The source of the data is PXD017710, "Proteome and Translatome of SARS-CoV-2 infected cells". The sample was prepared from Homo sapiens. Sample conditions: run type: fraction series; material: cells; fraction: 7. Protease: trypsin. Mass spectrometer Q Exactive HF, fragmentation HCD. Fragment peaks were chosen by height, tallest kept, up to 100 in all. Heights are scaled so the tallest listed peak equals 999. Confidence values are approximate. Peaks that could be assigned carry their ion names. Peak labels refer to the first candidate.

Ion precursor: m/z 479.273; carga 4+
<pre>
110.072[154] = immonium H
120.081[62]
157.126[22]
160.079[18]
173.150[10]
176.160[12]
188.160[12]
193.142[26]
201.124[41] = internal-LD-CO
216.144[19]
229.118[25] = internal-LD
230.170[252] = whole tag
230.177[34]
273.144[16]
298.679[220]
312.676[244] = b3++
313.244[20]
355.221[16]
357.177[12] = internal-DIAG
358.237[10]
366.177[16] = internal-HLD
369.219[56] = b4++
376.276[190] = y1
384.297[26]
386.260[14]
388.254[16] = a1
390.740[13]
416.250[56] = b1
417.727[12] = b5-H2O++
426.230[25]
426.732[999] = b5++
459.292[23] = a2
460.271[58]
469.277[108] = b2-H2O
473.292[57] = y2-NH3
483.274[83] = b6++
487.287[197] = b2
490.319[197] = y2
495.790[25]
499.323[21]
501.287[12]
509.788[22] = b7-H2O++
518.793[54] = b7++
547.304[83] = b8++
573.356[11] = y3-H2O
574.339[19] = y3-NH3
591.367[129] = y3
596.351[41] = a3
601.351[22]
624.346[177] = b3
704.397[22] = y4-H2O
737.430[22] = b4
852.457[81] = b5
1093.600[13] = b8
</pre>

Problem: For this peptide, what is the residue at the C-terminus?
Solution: Lysine, i.e. K.

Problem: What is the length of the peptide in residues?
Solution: Residue count: 13.

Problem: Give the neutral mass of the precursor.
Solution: Mass (neutral) 1913.063 Da, computed as (m/z − 1.00728) × 4.

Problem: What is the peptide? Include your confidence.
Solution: (+229.16)-WAHLDIAGVMTNK(+229.16), very high

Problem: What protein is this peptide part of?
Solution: Cytosol aminopeptidase (LAP3, P28838), residues 477 to 489.

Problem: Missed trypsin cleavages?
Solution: No missed cleavages.

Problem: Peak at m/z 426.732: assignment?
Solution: The ion b5++ accounts for m/z 426.732: the first 5 residues (WAHLD), charge 2+.